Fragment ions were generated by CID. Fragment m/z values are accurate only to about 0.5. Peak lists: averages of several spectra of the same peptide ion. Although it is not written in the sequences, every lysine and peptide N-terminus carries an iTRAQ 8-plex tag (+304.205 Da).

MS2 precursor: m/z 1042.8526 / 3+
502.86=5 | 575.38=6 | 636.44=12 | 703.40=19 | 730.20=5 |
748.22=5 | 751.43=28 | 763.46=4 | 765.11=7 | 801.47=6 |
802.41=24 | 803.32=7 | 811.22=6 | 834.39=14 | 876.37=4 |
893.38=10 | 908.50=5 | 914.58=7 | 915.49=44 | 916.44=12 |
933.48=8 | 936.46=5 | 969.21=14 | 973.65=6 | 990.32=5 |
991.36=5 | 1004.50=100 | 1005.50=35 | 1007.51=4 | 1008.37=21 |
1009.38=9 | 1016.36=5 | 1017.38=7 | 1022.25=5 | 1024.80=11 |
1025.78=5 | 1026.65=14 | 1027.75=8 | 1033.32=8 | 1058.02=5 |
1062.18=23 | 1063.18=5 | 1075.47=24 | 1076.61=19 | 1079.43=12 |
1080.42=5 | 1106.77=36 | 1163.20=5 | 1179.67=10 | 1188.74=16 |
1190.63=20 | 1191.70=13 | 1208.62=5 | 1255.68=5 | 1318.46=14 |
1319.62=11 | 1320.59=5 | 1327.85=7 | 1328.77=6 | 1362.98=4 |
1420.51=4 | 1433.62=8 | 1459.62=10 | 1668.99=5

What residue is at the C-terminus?
R, arginine.

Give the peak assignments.
636.44 y5; 751.43 y6; 1004.50 y9; 502.86 y9++; 1075.47 y10; 1190.63 y11; 1433.62 y14; 834.39 y16++; 936.46 y18++; 1106.77 y21++; 1163.20 y22++; 575.38 b3; 703.40 b4; 802.41 b5; 915.49 b6; 1255.68 b9; 1459.62 b11; 933.48 b15++; 969.21 b16++; 1062.18 b18++; 1188.74 b21++; 1327.85 b23++; 1179.67 b21-H2O++; 1026.65 b17++ or b7-H2O; 1318.46 y13 or b23-H2O++; 803.32 b5 M+1; 916.44 b6 M+1; 1005.50 y9 M+1; 1076.61 y10 M+1; 1191.70 y11 M+1

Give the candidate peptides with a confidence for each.
AQAQVLEPNGFSFDGADAPGVDYALNR
Conf.: almost certain, 99%
Other candidates: none

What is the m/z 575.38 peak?
The peak at m/z 575.38 is b3: the first 3 residues (AQA), charge 1+.

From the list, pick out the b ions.
b3, b4, b5, b6, b9, b11, b15, b16, b18, b21 and b23.

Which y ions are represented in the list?
y5, y6, y9, y10, y11, y14, y16, y18, y21 and y22.